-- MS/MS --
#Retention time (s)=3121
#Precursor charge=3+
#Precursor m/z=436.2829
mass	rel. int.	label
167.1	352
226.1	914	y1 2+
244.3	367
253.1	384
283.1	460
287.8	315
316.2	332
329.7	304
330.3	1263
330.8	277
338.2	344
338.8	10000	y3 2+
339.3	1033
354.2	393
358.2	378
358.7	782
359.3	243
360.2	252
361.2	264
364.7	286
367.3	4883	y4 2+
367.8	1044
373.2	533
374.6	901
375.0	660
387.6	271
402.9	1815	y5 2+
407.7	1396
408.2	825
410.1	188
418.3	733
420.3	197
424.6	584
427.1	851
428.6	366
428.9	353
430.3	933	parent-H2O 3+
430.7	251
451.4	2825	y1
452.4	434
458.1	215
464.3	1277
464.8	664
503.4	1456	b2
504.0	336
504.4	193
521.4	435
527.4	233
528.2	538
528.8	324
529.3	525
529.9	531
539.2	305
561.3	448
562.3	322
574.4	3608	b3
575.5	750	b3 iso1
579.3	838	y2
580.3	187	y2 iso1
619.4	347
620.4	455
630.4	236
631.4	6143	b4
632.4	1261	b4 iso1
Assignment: (+304.21)-VVAGPQK(+304.21) (confidence 99%)
Modified residues: a TMTpro tag on the N-terminus and a TMTpro tag on K7
Theoretical neutral mass: 1305.8266 Da
Intensity explained: 59%
Backbone bonds with an ion: 5 of 6
Organism: Streptomyces formicae
Precursor neutral mass: 1305.827 Da
Order taken from the database: V1-V2

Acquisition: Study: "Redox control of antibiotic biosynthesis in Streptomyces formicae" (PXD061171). The sample analysed here came from Streptomyces formicae. Conditions of this sample: material: whole-cell biomass; medium: SFM agar; time: 5 days growth. Digestion was done with trypsin. MS instrument: Orbitrap Eclipse | fragmentation: CID. Fragment masses are of low resolution, good to about 0.5 m/z.